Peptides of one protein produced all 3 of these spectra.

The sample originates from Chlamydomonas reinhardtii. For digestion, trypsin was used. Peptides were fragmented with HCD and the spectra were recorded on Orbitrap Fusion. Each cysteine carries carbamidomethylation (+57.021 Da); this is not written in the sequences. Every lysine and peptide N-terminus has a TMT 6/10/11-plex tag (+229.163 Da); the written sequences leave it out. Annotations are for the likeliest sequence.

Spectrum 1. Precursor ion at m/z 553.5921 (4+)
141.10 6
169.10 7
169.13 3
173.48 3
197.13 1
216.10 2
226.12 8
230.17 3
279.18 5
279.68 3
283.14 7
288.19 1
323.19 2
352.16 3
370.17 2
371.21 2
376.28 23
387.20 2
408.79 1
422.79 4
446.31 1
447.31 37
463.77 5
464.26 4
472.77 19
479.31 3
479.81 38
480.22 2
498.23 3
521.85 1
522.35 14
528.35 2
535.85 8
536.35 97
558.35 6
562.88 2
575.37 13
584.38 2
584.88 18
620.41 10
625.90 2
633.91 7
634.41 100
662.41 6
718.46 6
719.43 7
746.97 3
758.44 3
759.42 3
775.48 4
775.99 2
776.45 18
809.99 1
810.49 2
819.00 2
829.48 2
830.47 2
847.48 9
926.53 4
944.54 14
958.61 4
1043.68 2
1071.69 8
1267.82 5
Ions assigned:
m/z 376.28: y1
m/z 447.31: y2
m/z 575.37: y3
m/z 288.19: y3^2
m/z 662.41: y4
m/z 719.43: y5
m/z 776.45: y6
m/z 847.48: y7
m/z 944.54: y8
m/z 472.77: y8^2
m/z 422.79: b4^2
m/z 958.61: b5
m/z 479.81: b5^2
m/z 1071.69: b6
m/z 536.35: b6^2
m/z 584.88: b7^2
m/z 1267.82: b8
m/z 634.41: b8^2
m/z 718.46: b10^2
m/z 746.97: b11^2
m/z 775.48: b12^2
m/z 819.00: b13^2
m/z 558.35: y3-NH3
m/z 323.19: y4-NH3^2
m/z 758.44: y6-H2O
m/z 759.42: y6-NH3
m/z 829.48: y7-H2O
m/z 926.53: y8-H2O
m/z 463.77: y8-H2O^2
m/z 464.26: y8-NH3^2
m/z 625.90: b8-NH3^2
m/z 809.99: b13-H2O^2
m/z 810.49: b13-NH3^2
m/z 141.10: int(PA-CO)
m/z 169.10: int(PA)
m/z 169.13: int(PV-CO)
m/z 197.13: int(PV)
m/z 216.10: int(SQ)
m/z 226.12: int(PAG)
m/z 283.14: int(PAGG)
m/z 370.17: int(PAGGS)
m/z 498.23: int(PAGGSQ)
m/z 230.17: intact tag
First choice: KSGINLPVPAGGSQAK
Confidence: 99%

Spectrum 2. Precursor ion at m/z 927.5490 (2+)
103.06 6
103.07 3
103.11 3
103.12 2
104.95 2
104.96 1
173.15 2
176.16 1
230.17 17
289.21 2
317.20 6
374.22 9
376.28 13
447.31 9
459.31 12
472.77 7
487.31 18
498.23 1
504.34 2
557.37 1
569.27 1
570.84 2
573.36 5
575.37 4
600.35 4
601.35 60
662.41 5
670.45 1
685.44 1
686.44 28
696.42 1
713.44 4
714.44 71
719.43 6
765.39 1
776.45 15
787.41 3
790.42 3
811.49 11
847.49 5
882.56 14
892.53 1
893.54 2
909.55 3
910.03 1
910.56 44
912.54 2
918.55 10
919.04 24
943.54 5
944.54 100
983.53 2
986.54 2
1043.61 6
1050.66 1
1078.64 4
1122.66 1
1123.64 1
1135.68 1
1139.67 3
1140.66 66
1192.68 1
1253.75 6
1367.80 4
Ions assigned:
m/z 376.28: y1
m/z 447.31: y2
m/z 575.37: y3
m/z 662.41: y4
m/z 719.43: y5
m/z 776.45: y6
m/z 847.49: y7
m/z 944.54: y8
m/z 472.77: y8^2
m/z 1043.61: y9
m/z 1140.66: y10
m/z 570.84: y10^2
m/z 1253.75: y11
m/z 1367.80: y12
m/z 317.20: b1
m/z 374.22: b2
m/z 487.31: b3
m/z 601.35: b4
m/z 714.44: b5
m/z 811.49: b6
m/z 910.56: b7
m/z 1078.64: b9
m/z 1135.68: b10
m/z 1192.68: b11
m/z 557.37: y3-H2O
m/z 1122.66: y10-H2O
m/z 1123.64: y10-NH3
m/z 696.42: b5-H2O
m/z 893.54: b7-NH3
m/z 289.21: a1
m/z 459.31: a3
m/z 573.36: a4
m/z 686.44: a5
m/z 882.56: a7
m/z 1050.66: a9
m/z 918.55: precursor-H2O^2
m/z 919.04: precursor-NH3^2
m/z 498.23: int(PAGGSQ)
m/z 230.17: intact tag
First choice: SGINLPVPAGGSQAK
Confidence: 99%

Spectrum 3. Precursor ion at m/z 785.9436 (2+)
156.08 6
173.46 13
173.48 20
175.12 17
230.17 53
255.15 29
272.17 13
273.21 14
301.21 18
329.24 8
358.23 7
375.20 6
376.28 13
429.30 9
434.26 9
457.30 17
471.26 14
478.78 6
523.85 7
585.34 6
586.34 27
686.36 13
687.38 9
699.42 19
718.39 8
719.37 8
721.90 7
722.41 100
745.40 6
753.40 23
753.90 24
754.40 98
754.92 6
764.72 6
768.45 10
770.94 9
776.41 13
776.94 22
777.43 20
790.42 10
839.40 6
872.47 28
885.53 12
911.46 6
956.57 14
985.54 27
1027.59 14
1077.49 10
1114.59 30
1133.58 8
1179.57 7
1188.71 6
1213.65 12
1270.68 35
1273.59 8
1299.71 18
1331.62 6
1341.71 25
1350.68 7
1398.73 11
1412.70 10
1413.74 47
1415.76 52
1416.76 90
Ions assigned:
m/z 175.12: y1
m/z 272.17: y2
m/z 686.36: y7
m/z 872.47: y9
m/z 985.54: y10
m/z 1114.59: y11
m/z 1213.65: y12
m/z 1270.68: y13
m/z 301.21: b1
m/z 358.23: b2
m/z 457.30: b3
m/z 586.34: b4
m/z 699.42: b5
m/z 885.53: b7
m/z 956.57: b8
m/z 1027.59: b9
m/z 1299.71: b12
m/z 255.15: y2-NH3
m/z 768.45: b6-H2O
m/z 273.21: a1
m/z 429.30: a3
m/z 776.94: precursor-H2O^2
m/z 777.43: precursor-NH3^2
m/z 230.17: intact tag
First choice: AGVELSVAASGQPR
Confidence: 99%

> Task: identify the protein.
Uncharacterized protein (CHLRE_02g102050v5, A0A2K3E2D1).

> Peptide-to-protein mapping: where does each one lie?
AGVELSVAASGQPR (63-76), KSGINLPVPAGGSQAK (809-824), SGINLPVPAGGSQAK (810-824).

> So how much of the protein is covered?
The peptides include 30 of the 883 residues of the protein (3%).